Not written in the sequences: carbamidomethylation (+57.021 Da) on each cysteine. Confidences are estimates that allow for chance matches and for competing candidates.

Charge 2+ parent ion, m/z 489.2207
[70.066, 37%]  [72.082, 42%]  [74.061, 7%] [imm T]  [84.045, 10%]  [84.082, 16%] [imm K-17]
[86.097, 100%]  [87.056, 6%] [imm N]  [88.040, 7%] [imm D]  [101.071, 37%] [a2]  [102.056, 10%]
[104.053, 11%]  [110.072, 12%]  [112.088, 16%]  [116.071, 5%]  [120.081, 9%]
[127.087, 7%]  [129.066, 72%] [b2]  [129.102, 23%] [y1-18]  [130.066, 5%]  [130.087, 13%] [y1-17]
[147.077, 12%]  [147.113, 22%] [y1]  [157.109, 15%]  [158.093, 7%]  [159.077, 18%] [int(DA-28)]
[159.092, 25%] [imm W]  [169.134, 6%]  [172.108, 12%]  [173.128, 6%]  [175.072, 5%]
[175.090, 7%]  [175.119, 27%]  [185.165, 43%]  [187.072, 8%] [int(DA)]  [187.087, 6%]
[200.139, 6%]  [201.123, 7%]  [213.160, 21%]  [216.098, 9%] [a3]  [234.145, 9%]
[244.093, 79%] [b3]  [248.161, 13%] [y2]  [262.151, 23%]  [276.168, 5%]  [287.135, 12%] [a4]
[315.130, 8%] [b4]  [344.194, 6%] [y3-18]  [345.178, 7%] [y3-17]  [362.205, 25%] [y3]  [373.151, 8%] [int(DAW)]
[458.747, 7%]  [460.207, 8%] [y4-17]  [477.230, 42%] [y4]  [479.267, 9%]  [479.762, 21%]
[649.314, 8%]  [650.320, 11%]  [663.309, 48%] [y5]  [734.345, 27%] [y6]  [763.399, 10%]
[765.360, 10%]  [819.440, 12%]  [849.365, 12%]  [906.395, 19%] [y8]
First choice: AGDAWDNTK
Confidence in the match: firm, 99%
Elemental formula: C41H60N12O16
Precursor mass error: +1.9 ppm
Explained intensity: 49%
Bonds covered: 8 of 8
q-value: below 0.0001

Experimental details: The runs appear to be proteomic (1 µg total) injections of what may be sand samples, possibly extracted with acetic acid. They fall into two groups (e1 and e2) with three runs each. Protein cleavage by trypsin. The data were collected using HCD fragmentation.